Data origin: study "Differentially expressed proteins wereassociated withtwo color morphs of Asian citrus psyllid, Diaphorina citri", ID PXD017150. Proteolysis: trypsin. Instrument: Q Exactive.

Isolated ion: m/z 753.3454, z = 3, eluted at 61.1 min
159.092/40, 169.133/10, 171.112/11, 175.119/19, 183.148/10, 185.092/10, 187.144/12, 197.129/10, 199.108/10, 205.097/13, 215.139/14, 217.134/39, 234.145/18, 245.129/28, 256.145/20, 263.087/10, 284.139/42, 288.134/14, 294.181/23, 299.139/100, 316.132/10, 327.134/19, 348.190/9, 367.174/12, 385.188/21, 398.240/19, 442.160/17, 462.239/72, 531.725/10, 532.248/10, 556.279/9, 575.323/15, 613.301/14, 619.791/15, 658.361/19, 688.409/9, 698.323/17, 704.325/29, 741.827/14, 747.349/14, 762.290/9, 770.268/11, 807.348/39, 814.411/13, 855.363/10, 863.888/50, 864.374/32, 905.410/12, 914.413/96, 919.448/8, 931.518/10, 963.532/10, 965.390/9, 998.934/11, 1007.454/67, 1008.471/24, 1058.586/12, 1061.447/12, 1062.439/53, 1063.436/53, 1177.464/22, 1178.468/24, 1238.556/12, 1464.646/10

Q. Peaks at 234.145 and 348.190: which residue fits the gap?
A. The distance between the peaks is 114.045, which fits the residue mass of asparagine (N), 114.043.

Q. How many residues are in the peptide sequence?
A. It contains 18 residues.

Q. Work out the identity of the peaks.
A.
- y2 +SK, 234.145
- y3 +N, 348.190
- y8, 1008.471
- y10 +TE, 1238.556
- y10++, 619.791
- y12++ +ED, 741.827
- y13++ +M, 807.348
- y14++ +L, 863.888
- y15++ +T, 914.413
- y16++ +W, 1007.454
- y17+++ +P, 704.325
- b2 +FP, 245.129
- b4 +WT, 532.248
- b7 +LME, 905.410
- y12-H2O, 1464.646
- y14-NH3++, 855.363
- y16-NH3++, 998.934
- a2, 217.134
- precursor-H2O+++, 747.349
- internal PWT-H2O, 367.174
- internal PWT, 385.188
- Imm-W, 159.092

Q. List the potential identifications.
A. FPWTLMEDTEDRFNQNSK (very strong, 99%)
Probable second peptide in the scan: YYDPTTC(mmts)GFDFK [z=2] - y2 294.181, b2 327.134, b3 442.160, y4 556.279, y5 613.301, y6 762.290, y9 1061.447